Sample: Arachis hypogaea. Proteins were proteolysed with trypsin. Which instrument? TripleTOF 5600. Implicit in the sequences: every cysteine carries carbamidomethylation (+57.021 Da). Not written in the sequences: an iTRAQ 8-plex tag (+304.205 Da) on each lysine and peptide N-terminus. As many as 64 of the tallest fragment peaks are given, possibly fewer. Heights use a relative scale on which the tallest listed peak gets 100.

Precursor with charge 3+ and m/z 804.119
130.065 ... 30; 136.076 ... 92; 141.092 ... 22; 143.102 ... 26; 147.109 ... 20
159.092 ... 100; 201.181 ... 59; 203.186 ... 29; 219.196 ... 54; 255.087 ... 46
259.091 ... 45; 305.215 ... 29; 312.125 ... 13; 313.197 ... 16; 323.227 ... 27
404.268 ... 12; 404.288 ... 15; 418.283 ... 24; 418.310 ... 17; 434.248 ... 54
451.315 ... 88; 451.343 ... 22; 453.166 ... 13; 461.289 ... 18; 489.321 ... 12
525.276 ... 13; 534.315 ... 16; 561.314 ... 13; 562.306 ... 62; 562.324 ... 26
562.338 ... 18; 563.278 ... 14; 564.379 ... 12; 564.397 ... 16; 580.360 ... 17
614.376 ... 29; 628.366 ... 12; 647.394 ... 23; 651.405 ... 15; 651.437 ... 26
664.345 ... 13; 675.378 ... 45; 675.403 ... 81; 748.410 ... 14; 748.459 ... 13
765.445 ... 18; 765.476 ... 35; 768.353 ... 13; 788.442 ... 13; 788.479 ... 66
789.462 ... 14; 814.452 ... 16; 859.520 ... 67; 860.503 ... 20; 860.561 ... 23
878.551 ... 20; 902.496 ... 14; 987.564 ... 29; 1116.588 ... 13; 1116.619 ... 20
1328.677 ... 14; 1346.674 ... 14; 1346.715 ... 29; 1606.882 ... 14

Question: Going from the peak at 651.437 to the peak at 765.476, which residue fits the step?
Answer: A difference of 114.039 is observed; it matches asparagine (N), residue mass 114.043.

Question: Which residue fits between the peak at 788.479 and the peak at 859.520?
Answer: The gap amounts to 71.041; the matching residue is alanine (A) at residue mass 71.037.

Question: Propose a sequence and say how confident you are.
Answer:
- EQILAQETEWLNSIK, 0.99

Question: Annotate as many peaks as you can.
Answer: W immonium = 159.092; b1 = 434.248; y1 = 451.315; a2 = 534.315; b2 = 562.306; y2 = 564.397; a3 = 647.394; y3 = 651.437; b3 = 675.403; y4-17 = 748.459; y4 = 765.476; b4 = 788.479; b5 = 859.520; y5-18 = 860.561; y5 = 878.551; b6 = 987.564; b7 = 1116.619; b9-18 = 1328.677; b9 = 1346.715

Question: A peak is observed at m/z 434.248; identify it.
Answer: The peak at m/z 434.248 is b1: the first residue (E), charge 1+.

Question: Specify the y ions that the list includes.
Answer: y1, y2, y3, y4 and y5.

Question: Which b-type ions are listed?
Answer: b1, b2, b3, b4, b5, b6, b7 and b9.